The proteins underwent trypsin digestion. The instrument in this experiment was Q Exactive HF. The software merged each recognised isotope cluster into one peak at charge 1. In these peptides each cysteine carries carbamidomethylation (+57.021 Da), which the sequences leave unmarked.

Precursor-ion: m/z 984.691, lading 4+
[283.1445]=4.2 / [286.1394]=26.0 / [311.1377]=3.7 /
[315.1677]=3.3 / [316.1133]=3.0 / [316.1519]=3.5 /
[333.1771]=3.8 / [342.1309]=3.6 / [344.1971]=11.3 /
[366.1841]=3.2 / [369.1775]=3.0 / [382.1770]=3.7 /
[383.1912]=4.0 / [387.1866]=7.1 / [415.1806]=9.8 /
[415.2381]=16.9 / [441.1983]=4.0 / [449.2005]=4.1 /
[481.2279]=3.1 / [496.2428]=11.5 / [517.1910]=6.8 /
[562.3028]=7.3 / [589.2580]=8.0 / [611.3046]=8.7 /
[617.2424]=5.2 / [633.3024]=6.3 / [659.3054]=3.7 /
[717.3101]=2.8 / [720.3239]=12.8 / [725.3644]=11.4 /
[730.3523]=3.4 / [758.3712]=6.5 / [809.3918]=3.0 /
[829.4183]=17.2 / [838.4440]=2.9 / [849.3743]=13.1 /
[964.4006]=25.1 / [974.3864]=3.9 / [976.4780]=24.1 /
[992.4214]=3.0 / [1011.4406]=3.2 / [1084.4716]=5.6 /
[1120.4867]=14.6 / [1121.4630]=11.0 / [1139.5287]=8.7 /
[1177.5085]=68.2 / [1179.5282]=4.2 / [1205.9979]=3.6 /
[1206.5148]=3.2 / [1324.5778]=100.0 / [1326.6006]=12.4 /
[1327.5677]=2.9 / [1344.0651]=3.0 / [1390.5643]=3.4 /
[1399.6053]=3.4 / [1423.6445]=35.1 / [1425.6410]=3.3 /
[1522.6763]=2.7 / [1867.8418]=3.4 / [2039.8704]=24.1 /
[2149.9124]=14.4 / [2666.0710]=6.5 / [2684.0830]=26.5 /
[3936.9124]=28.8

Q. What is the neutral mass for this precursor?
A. In daltons, 3934.735, from (m/z − 1.00728) × 4.

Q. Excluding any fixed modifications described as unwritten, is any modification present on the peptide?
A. No.

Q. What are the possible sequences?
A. AVDEPVFAFYLGDTNEQGDESEVVFGGVDESHYEGK, probability 0.99

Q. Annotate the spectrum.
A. {"int. FY-28": 283.1445, "b3": 286.1394, "int. FY": 311.1377, "y3-18": 315.1677, "y3-17": 316.1519, "y3": 333.1771, "int. DEP": 342.1309, "int. PVF": 344.1971, "int. AFY": 382.1770, "a4": 387.1866, "b4": 415.1806, "int. VDEP": 441.1983, "int. YLGD": 449.2005, "y4": 496.2428, "int. PVFAF": 562.3028, "y11^2+": 589.2580, "b6": 611.3046, "y5": 633.3024, "y6": 720.3239, "int. PVFAFY": 725.3644, "b7": 758.3712, "b8": 829.4183, "y7": 849.3743, "y8": 964.4006, "b9": 976.4780, "y19-18^2+": 1011.4406, "y20^2+": 1084.4716, "y10": 1120.4867, "b10": 1139.5287, "y11": 1177.5085, "y22^2+": 1205.9979, "y12": 1324.5778, "y13": 1423.6445, "y17": 1867.8418, "y19": 2039.8704, "y20-18": 2149.9124, "y25-18": 2666.0710, "y25": 2684.0830}